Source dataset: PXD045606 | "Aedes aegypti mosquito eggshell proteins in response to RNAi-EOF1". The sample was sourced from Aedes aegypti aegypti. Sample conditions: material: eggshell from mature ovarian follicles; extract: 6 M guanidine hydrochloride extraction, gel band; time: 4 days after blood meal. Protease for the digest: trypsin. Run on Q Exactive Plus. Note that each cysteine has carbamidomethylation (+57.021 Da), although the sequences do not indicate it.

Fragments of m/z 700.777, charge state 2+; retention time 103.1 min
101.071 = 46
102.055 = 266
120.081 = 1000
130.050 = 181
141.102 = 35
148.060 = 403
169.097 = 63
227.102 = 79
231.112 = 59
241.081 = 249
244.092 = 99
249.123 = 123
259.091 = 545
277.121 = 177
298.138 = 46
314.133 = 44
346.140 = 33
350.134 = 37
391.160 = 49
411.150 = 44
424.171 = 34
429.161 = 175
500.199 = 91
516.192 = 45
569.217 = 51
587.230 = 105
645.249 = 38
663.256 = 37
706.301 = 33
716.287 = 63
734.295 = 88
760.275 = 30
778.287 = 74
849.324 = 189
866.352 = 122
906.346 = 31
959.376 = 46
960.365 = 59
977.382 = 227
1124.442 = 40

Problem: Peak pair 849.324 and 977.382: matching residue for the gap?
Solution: The step is 128.058; glutamine (Q) has residue mass 128.059 and matches it.

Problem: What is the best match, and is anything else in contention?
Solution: APESDSFDQFEE - 0.99

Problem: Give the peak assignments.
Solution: 120.081 [imm(F)], 259.091 [y2-H2O], 148.060 [y1], 102.055 [imm(E)], 977.382 [b9], 849.324 [b8], 130.050 [y1-H2O], 429.161 [internal PESD], 587.230 [b6], 244.092 [internal DQ], 500.199 [b5], 734.295 [b7], 227.102 [internal PE], 716.287 [b7-H2O], 169.097 [b2], 569.217 [b6-H2O], 391.160 [internal FDQ], 959.376 [b9-H2O], 101.071 [imm(Q)], 298.138 [b3], 516.192 [internal PESDS], 314.133 [internal PES], 1124.442 [b10], 350.134 [internal DSF], 663.256 [internal PESDSF], 141.102 [a2], 424.171 [y3], 706.301 [a7]